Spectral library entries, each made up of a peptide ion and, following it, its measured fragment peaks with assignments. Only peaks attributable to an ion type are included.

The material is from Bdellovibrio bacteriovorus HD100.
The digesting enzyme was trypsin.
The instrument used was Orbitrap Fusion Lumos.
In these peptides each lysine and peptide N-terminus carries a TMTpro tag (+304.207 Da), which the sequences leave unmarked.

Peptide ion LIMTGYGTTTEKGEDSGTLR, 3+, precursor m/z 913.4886
```text
175.118 (I=14.46) (y(1))
305.214 (I=12.86) (tag ion)
390.303 (I=24.89) (a(1))
418.298 (I=71.57) (b(1))
446.271 (I=6.10) (y(4))
503.384 (I=6.88) (a(2))
531.382 (I=42.04) (b(2))
533.303 (I=100.00) (y(5))
633.849 (I=7.62) (y(9)++)
648.328 (I=14.41) (y(6))
662.421 (I=26.17) (b(3))
698.370 (I=4.45) (y(10)++)
763.467 (I=15.73) (b(4))
820.490 (I=9.49) (b(5))
834.394 (I=17.55) (y(8))
878.454 (I=7.54) (y(14)++)
907.484 (I=10.66) (precursor-H2O+++)
907.817 (I=21.16) (precursor-NH3+++)
983.552 (I=11.76) (b(6))
1039.019 (I=7.56) (y(17)++)
1039.521 (I=10.51) (y(17)++ 13C)
1103.578 (I=24.74) (b(15)++)
1104.543 (I=16.74) (y(18)++)
1141.617 (I=7.69) (b(8))
1161.088 (I=14.33) (y(19)++)
1161.586 (I=30.10) (y(19)++ 13C)
1282.660 (I=20.52) (b(19)++)
1496.780 (I=5.75) (y(11))
1597.831 (I=7.47) (y(12))
1738.860 (I=5.67) (y(14)-NH3)
1755.895 (I=9.83) (y(14))
```
P(correct): 99%

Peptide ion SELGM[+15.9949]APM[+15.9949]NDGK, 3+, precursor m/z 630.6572
```text
245.095 (I=24.67) (internal-PM[+15.9949])
305.215 (I=12.16) (tag ion)
359.138 (I=10.35) (internal-PM[+15.9949]N)
392.246 (I=5.90) (b(1))
451.319 (I=30.98) (y(1))
459.253 (I=36.13) (y(6)-CH4SO++)
474.165 (I=12.71) (internal-PM[+15.9949]ND)
482.740 (I=18.03) (y(6)-NH3++)
491.253 (I=60.84) (y(6)++)
508.340 (I=74.17) (y(2))
521.288 (I=42.80) (b(2))
526.775 (I=3.60) (y(7)++)
606.382 (I=4.76) (a(3))
623.368 (I=30.71) (y(3))
634.374 (I=25.15) (b(3))
673.381 (I=7.40) (b(4)-H2O)
691.393 (I=100.00) (b(4))
720.386 (I=7.56) (y(4)-NH3)
737.409 (I=46.39) (y(4))
774.430 (I=34.28) (b(5)-CH4SO)
820.445 (I=10.99) (y(5)-CH4SO)
838.428 (I=66.21) (b(5))
845.466 (I=32.59) (b(6)-CH4SO)
881.471 (I=15.93) (a(6))
884.445 (I=7.34) (y(5))
909.467 (I=47.92) (b(6))
917.498 (I=20.12) (y(6)-CH4SO)
981.498 (I=11.32) (y(6))
```
P(correct): 99%

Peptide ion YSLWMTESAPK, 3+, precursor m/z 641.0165
```text
159.091 (I=17.66) (imm(W))
203.102 (I=1.85) (internal-TE-CO)
215.084 (I=4.20) (internal-MT-H2O)
231.097 (I=3.68) (internal-TE)
233.095 (I=2.75) (internal-MT)
274.689 (I=19.79) (y(2)++)
305.214 (I=4.46) (tag ion)
318.128 (I=2.16) (internal-WM)
440.283 (I=1.50) (a(1))
451.319 (I=19.53) (y(1))
468.277 (I=6.60) (b(1))
537.298 (I=2.44) (b(2)-H2O)
548.371 (I=100.00) (y(2))
555.309 (I=14.64) (b(2))
619.409 (I=5.48) (y(3))
650.382 (I=7.92) (b(3)-H2O)
668.392 (I=59.72) (b(3))
706.441 (I=8.41) (y(4))
826.476 (I=9.27) (a(4))
835.482 (I=2.03) (y(5))
854.471 (I=51.37) (b(4))
936.530 (I=2.19) (y(6))
957.519 (I=2.09) (a(5))
985.512 (I=16.22) (b(5))
1068.551 (I=3.39) (b(6)-H2O)
1086.558 (I=2.22) (b(6))
```
P(correct): 99%

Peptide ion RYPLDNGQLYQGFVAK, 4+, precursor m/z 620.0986
```text
120.081 (I=29.37) (imm(F))
136.075 (I=21.20) (imm(Y))
205.097 (I=1.50) (internal-GF)
292.129 (I=4.11) (internal-YQ)
305.214 (I=4.12) (tag ion)
333.154 (I=1.77) (internal-QGF)
349.149 (I=3.89) (internal-YQG)
417.761 (I=2.10) (b(4)++)
451.319 (I=48.71) (y(1))
475.274 (I=20.30) (b(5)++)
522.356 (I=80.37) (y(2))
532.295 (I=2.87) (b(6)++)
560.806 (I=6.70) (b(7)++)
624.835 (I=100.00) (b(8)++)
681.377 (I=90.19) (b(9)++)
762.908 (I=34.86) (b(10)++)
825.514 (I=8.30) (y(5))
826.938 (I=18.73) (b(11)++)
846.936 (I=5.04) (b(12)-NH3++)
855.449 (I=40.55) (b(12)++)
928.981 (I=2.82) (b(13)++)
929.480 (I=3.55) (b(13)++ 13C)
949.540 (I=5.38) (b(5))
1220.668 (I=1.40) (a(8))
1248.664 (I=5.91) (b(8))
1361.742 (I=3.96) (b(9))
1496.820 (I=1.22) (a(10))
1524.813 (I=2.23) (b(10))
```
P(correct): 99%

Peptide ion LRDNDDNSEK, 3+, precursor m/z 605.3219
```text
305.214 (I=17.90) (tag ion)
345.216 (I=18.76) (b(3)++)
418.298 (I=19.22) (b(1))
451.319 (I=53.70) (y(1))
459.751 (I=71.76) (b(5)++)
517.264 (I=100.00) (b(6)++)
557.371 (I=12.04) (b(2)-NH3)
574.288 (I=10.95) (b(7)++)
580.361 (I=21.67) (y(2))
599.316 (I=8.91) (precursor-H2O+++)
599.650 (I=18.50) (precursor-NH3+++)
667.391 (I=18.50) (y(3))
672.397 (I=10.97) (b(3)-NH3)
682.322 (I=22.59) (b(9)++)
689.426 (I=7.97) (b(3))
781.435 (I=44.72) (y(4))
918.493 (I=21.22) (b(5))
1016.493 (I=6.89) (b(6)-NH3)
1033.521 (I=30.62) (b(6))
1147.557 (I=11.31) (b(7))
1234.598 (I=6.58) (b(8))
1335.642 (I=12.70) (a(9))
1346.605 (I=6.87) (b(9)-NH3)
1363.635 (I=14.33) (b(9))
```
P(correct): 99%

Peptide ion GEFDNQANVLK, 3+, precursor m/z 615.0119
```text
120.081 (I=10.81) (imm(F))
214.119 (I=3.68) (internal-NV)
230.077 (I=11.81) (internal-DN)
243.109 (I=4.41) (internal-NQ)
263.103 (I=6.68) (internal-FD)
285.155 (I=3.59) (internal-ANV)
305.215 (I=8.79) (tag ion)
362.236 (I=11.68) (b(1))
377.145 (I=4.67) (internal-FDN)
451.320 (I=84.62) (y(1))
491.279 (I=63.62) (b(2))
564.404 (I=100.00) (y(2))
610.352 (I=5.90) (a(3))
620.337 (I=14.32) (b(3)-H2O)
638.348 (I=50.83) (b(3))
663.473 (I=17.46) (y(3))
735.363 (I=9.47) (b(4)-H2O)
753.374 (I=58.15) (b(4))
760.491 (I=4.69) (y(4)-NH3)
777.516 (I=23.19) (y(4))
831.528 (I=2.60) (y(5)-NH3)
839.424 (I=2.85) (a(5))
848.553 (I=6.13) (y(5))
849.408 (I=2.18) (b(5)-H2O)
850.393 (I=2.73) (b(5)-NH3)
867.417 (I=31.05) (b(5))
967.481 (I=3.52) (a(6))
978.450 (I=2.54) (b(6)-NH3)
995.476 (I=10.47) (b(6))
1066.515 (I=7.06) (b(7))
1180.553 (I=4.47) (b(8))
```
P(correct): 99%